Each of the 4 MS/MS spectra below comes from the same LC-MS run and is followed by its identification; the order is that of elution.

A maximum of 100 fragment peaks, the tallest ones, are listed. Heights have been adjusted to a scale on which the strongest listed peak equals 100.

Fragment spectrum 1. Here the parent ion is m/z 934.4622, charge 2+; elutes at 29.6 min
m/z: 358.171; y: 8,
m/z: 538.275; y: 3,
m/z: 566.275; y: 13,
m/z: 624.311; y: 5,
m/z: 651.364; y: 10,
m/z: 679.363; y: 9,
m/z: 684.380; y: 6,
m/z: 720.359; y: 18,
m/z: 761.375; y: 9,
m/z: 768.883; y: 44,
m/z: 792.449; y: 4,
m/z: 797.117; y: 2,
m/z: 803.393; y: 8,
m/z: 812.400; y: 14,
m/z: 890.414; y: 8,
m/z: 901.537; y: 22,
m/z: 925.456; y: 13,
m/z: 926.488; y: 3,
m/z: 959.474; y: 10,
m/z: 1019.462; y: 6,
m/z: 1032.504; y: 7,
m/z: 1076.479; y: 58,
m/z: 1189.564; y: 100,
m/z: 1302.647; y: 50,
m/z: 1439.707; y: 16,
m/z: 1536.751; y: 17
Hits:
1. MLSPHILGEEHYNTAR: 99%
Modified residues: none
Matched peaks: 566.28 (b5), 624.31 (y5), 651.36 (a6), 679.36 (b6), 720.36 (y12^2+), 761.38 (y6), 768.88 (y13^2+), 792.45 (b7), 803.39 (y14-H2O^2+), 812.40 (y14^2+), 890.41 (y7), 925.46 (precursor-H2O^2+), 1019.46 (y8), 1076.48 (y9), 1189.56 (y10), 1302.65 (y11), 1439.71 (y12), 1536.75 (y13)

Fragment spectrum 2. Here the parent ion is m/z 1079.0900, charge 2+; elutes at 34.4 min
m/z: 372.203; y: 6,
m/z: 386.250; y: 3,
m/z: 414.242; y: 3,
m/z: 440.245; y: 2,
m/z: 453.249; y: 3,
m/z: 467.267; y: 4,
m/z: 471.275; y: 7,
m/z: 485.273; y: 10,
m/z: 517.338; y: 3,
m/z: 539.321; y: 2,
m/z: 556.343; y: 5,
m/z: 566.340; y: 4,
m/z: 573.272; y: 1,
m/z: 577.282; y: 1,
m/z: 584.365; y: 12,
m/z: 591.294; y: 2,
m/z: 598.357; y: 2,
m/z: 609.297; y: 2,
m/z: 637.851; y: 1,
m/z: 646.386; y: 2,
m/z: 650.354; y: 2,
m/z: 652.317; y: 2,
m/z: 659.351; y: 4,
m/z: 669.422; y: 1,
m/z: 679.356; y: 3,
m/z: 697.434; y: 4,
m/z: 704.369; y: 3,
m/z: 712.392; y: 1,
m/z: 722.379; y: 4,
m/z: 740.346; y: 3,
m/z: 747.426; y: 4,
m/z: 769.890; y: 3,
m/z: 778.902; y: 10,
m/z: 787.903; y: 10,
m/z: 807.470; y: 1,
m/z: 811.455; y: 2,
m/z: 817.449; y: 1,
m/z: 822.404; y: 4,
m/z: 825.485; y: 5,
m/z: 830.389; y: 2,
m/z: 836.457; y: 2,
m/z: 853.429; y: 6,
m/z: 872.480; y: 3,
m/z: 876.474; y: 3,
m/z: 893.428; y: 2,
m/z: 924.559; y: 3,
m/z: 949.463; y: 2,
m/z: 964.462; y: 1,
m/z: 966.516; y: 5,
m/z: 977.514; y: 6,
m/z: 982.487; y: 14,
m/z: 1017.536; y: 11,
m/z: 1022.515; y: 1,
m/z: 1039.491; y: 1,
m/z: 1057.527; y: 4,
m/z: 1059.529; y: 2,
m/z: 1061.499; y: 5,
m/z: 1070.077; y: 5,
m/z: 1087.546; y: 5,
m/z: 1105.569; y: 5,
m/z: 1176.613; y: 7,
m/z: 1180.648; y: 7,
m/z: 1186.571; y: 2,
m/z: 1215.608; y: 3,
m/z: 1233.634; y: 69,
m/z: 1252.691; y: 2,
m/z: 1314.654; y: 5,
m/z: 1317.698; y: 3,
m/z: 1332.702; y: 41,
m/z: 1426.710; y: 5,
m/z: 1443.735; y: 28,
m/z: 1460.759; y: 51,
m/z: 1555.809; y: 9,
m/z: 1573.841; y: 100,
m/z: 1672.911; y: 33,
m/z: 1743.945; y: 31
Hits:
1. LSGGVAVIQVGAQTETELKEK: 99%
Modified residues: none
Matched peaks: 414.24 (b5), 467.27 (b6-H2O), 485.27 (b6), 517.34 (y4), 566.34 (b7-H2O), 646.39 (y5), 697.43 (b8), 722.38 (y13-NH3^2+), 747.43 (y6), 778.90 (y14-NH3^2+), 807.47 (b9-H2O), 825.49 (b9), 872.48 (y16^2+), 876.47 (y7), 924.56 (b10), 977.51 (y8), 1070.08 (precursor-H2O^2+), 1087.55 (y9-H2O), 1105.57 (y9), 1176.61 (y10), 1180.65 (b13), 1215.61 (y11-H2O), 1233.63 (y11), 1332.70 (y12), 1443.74 (y13-NH3), 1460.76 (y13), 1555.81 (y14-H2O), 1573.84 (y14), 1672.91 (y15), 1743.95 (y16)

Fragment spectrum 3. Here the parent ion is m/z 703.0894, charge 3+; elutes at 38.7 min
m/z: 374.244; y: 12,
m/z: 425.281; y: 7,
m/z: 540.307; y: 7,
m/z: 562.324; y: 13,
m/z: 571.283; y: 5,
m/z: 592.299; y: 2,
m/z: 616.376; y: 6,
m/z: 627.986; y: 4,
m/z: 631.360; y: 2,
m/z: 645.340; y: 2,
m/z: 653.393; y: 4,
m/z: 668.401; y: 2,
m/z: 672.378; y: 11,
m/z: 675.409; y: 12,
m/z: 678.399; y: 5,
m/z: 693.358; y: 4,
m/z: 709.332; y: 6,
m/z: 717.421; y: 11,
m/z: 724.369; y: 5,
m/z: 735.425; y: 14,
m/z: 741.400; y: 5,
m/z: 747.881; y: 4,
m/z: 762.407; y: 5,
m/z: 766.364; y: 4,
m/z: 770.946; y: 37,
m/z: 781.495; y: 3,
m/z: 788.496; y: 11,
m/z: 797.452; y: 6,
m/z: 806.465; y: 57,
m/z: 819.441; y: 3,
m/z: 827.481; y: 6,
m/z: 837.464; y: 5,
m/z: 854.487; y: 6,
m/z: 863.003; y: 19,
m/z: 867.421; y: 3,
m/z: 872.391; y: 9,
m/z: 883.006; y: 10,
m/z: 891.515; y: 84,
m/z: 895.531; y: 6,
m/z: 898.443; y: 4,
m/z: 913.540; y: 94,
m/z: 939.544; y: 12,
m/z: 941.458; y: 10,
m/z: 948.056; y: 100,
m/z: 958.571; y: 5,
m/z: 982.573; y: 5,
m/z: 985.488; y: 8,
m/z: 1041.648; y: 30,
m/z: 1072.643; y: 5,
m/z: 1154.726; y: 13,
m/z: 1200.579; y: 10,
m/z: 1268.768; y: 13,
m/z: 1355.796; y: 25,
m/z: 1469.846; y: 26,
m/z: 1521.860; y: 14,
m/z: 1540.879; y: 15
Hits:
1. VILGLAANSNLKPVTLELGGK: 99%
Modified residues: none
Matched peaks: 374.24 (y4), 540.31 (internal PVTLE), 616.38 (y6), 653.39 (internal PVTLEL), 678.40 (y13^2+), 717.42 (y7), 735.43 (y14^2+), 770.95 (y15^2+), 797.45 (y16-H2O^2+), 806.47 (y16^2+), 854.49 (y17-NH3^2+), 863.00 (y17^2+), 883.01 (y18-NH3^2+), 891.52 (y18^2+), 895.53 (y9-H2O), 913.54 (y9), 939.54 (y19-NH3^2+), 948.06 (y19^2+), 1041.65 (y10), 1154.73 (y11), 1268.77 (y12), 1355.80 (y13), 1469.85 (y14), 1540.88 (y15)

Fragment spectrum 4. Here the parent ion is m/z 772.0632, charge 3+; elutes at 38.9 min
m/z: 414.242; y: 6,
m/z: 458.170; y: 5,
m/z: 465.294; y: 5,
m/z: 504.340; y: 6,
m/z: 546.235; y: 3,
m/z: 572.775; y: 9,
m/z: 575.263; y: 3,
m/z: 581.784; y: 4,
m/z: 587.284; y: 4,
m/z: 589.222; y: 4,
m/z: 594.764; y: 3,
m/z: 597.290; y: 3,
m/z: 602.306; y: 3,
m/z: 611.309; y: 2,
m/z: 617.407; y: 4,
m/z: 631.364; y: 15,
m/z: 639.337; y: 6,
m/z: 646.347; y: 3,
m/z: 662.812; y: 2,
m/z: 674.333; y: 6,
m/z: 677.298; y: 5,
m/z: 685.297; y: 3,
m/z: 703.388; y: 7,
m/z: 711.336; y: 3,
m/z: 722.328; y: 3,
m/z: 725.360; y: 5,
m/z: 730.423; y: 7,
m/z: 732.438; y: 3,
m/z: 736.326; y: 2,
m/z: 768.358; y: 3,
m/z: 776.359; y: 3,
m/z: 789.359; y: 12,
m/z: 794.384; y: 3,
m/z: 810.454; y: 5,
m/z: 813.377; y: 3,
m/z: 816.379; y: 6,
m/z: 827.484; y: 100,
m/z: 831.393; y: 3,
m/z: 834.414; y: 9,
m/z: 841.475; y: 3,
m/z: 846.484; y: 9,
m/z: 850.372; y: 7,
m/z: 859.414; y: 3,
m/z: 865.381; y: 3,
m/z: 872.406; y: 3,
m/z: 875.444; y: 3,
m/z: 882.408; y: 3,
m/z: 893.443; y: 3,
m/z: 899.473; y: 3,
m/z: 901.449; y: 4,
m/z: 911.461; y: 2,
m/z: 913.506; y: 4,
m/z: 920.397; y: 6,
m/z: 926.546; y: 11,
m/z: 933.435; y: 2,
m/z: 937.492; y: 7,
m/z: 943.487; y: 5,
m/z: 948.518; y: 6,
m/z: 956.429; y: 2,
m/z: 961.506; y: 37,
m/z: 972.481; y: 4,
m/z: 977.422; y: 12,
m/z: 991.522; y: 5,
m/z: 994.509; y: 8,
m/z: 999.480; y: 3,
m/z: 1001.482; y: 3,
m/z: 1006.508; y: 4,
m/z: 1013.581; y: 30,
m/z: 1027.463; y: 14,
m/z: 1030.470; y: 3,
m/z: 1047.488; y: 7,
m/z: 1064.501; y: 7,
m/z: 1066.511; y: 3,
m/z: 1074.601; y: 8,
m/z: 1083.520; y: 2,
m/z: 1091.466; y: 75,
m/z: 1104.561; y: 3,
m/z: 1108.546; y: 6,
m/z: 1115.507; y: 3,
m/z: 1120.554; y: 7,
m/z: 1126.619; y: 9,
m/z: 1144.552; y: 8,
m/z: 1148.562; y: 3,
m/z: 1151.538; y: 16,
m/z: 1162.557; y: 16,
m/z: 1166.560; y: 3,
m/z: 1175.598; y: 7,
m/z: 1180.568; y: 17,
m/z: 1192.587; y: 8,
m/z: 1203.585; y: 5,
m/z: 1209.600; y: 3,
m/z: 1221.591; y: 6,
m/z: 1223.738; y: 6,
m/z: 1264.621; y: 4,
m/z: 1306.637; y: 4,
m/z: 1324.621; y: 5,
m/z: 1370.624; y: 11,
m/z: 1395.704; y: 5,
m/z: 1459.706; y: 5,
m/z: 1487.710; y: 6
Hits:
1. RGM(+15.99)DVVDMGNPLSVPVGGATLGR: 99%
Modified residues: oxidation on M3
From protein: ATP synthase subunit beta, chloroplastic (atpB, P19366)
Organism: Arabidopsis thaliana
Matched peaks: 414.24 (y9^2+), 546.24 (b10^2+), 575.26 (b5), 594.76 (b11^2+), 674.33 (b6), 725.36 (b7-CH4SO), 730.42 (y8), 789.36 (b7), 810.45 (y9-NH3), 827.48 (y9), 920.40 (b8), 926.55 (y10), 977.42 (b9), 1013.58 (y11), 1027.46 (b10-CH4SO), 1091.47 (b10), 1370.62 (b13-H2O), 1459.71 (a14), 1487.71 (b14)

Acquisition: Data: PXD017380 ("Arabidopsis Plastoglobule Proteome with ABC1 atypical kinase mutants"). The origin of the sample is Arabidopsis thaliana. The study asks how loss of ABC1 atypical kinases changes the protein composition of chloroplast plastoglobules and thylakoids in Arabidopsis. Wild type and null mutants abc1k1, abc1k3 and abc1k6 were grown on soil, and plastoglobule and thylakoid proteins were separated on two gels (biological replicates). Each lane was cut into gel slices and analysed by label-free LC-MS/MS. Experimental condition: strain: Col-0; time: 2.5 weeks growth; medium: soil, 16 hour photoperiod. Digestion: trypsin. The instrument was Q Exactive.